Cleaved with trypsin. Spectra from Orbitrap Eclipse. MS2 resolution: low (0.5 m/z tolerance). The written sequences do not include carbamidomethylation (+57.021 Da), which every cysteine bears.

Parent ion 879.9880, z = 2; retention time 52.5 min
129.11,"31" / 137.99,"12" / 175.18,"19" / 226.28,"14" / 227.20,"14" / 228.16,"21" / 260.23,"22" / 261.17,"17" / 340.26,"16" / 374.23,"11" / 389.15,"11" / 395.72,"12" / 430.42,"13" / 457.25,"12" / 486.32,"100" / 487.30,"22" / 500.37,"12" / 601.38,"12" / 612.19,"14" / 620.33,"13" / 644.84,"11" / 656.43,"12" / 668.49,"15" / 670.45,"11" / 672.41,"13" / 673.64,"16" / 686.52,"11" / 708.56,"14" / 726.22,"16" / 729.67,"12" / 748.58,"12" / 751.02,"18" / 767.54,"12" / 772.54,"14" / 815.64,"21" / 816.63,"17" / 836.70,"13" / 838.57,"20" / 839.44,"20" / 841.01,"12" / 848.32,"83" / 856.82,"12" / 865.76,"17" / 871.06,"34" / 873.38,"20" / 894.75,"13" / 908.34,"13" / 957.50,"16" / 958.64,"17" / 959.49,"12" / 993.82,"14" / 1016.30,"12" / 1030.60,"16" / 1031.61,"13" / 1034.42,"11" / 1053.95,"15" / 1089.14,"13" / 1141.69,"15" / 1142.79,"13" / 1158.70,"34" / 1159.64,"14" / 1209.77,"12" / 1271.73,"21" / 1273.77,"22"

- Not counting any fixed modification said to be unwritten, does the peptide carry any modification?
  Yes, it is modified: oxidation on M3.

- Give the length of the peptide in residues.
  15 residues in total.

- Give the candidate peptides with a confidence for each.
  1) VKM[+15.9949]LIQTQDSIPEIK (0.99)

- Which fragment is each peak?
  y1-H2O	129.11
b2	228.16
y2	260.23
y3	389.15
y4	486.32
y4 M+1	487.30
b5	601.38
y6-H2O	668.49
y6	686.52
p-H2O++	871.06
b8	958.64
b8 M+1	959.49
y9	1030.60
y10	1158.70
y10 M+1	1159.64
y11	1271.73
b11	1273.77

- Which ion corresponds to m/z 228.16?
  That peak, m/z 228.16, is b2: the first 2 residues (VK), charge 1+.

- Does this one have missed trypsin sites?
  Missed after K2; count 1.

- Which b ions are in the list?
  b2, b5, b8 and b11.

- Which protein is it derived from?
  ADP/ATP translocase (TGME49_249900, A0A125YLS6), residues 48 to 62.